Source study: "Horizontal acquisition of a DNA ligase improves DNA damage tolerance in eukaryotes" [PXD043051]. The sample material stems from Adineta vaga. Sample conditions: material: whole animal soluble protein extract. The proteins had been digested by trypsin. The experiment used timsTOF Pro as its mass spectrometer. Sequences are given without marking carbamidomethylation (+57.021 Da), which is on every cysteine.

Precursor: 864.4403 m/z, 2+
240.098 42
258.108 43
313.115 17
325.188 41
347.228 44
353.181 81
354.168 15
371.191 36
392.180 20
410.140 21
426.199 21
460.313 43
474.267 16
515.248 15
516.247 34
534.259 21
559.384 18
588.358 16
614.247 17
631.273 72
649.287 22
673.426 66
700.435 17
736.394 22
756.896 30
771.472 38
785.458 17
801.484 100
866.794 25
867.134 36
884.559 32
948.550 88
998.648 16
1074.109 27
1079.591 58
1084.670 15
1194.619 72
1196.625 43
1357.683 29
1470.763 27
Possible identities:
  EQLYDMFQNVLSIK (prob. 0.99)
Mods: none | Mass error: +3.5 ppm | Share of listed intensity explained: 67% | Bonds covered: 10 of 13 | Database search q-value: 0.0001 | Measured neutral mass: 1726.866 Da
What each peak is: 801.484 -> y7; 948.550 -> y8; 353.181 -> b3-H2O; 631.273 -> b5-H2O; 1194.619 -> y10; 673.426 -> y6; 1079.591 -> y9; 347.228 -> y3; 258.108 -> b2; 460.313 -> y4; 240.098 -> b2-H2O; 371.191 -> b3; 516.247 -> b4-H2O; 1357.683 -> y11; 1470.763 -> y12; 649.287 -> b5; 410.140 -> internal YDM; 534.259 -> b4; 392.180 -> internal LYD; 559.384 -> y5; 354.168 -> b3-NH3
Further peaks fit a co-eluting peptide: NESIAQSLIAILAQQK, 2+, precursor 863.99. Ions: 474.267 -> y4; 515.248 -> b5; 700.435 -> y6; 771.472 -> y7; 884.559 -> y8; 1084.670 -> y10